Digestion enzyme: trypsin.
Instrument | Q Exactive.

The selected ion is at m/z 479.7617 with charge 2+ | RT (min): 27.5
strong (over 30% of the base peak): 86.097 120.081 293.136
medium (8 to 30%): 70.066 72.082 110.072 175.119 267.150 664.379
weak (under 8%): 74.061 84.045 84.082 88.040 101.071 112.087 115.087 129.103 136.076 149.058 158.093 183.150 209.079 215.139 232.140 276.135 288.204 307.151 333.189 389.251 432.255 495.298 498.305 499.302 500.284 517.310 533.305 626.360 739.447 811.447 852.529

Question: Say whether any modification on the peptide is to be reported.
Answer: No.

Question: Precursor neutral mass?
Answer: Result 957.509 Da; calc: (m/z − 1.00728) × 2.

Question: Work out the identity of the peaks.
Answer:
175.12	y1 +R
288.20	y2 +L
389.25	y3 +T
517.31	y4 +Q
664.38	y5 +F
811.45	y6 +F
158.09	y1-NH3
499.30	y4-H2O
500.28	y4-NH3
267.15	a2
215.14	internal TL
276.14	internal FQ
74.06	imm T
84.05	imm Q-NH3
86.10	imm L/I
101.07	imm Q
112.09	imm R-NH3
120.08	imm F

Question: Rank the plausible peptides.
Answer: FFFQTLR, 99%
Likely co-fragmented peptide: RLLDAGLLHANLPTVTGR (4+), giving y2 232.14, y3 333.19, y4 432.26, b4 498.31, y5 533.31, b6 626.36, b7 739.45, b8 852.53